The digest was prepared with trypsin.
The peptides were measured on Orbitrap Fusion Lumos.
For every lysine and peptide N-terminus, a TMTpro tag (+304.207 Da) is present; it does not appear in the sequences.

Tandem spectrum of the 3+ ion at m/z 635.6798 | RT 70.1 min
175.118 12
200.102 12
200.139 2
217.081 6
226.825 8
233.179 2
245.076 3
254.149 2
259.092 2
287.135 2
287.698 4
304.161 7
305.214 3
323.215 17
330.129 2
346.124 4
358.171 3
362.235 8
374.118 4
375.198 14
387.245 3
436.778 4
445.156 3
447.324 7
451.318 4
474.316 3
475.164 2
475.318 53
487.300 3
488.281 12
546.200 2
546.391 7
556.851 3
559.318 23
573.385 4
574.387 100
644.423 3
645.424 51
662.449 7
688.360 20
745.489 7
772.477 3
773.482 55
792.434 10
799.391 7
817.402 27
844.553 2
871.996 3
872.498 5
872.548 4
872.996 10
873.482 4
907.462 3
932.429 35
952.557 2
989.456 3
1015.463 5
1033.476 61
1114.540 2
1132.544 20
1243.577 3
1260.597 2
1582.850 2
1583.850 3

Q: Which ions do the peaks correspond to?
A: y1 +R at 175.12, y2 +E at 304.16, y3 +A at 375.20, y4 +L at 488.28, y5 +A at 559.32, y6 +E at 688.36, y7 +E at 817.40, y8 +D at 932.43, y9 +T at 1033.48, y10 +V at 1132.54, y11 +Q at 1260.60, b1 +G at 362.24, b2 +L at 475.32, b3 +V at 574.39, b4 +A at 645.42, b5 +Q at 773.48, b6 +V at 872.55, y2-NH3 at 287.14, y3-NH3 at 358.17, y7-H2O at 799.39, y9-H2O at 1015.46, y10-H2O at 1114.54, y11-NH3 at 1243.58, b13-H2O at 1583.85, a2 at 447.32, a3 at 546.39, a5 at 745.49, a6 at 844.55, int. AQ at 200.10, int. TD at 217.08, int. DE at 245.08, int. EE at 259.09, int. EEA at 330.13, int. TDE at 346.12, int. DEE at 374.12, int. DEEA at 445.16, int. TDEE at 475.16, cleaved tag at 305.21

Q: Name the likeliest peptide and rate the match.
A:
1. GLVAQVTDEEALAER: 99%

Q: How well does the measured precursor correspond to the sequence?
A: A theoretical m/z of 635.6798 puts the error at 0.0 ppm.

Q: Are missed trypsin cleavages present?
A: None were missed.

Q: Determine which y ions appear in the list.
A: y1, y2, y3, y4, y5, y6, y7, y8, y9, y10 and y11.

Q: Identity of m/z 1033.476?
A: The ion observed at m/z 1033.476 is y9. It represents the last 9 residues (TDEEALAER), charge 1+.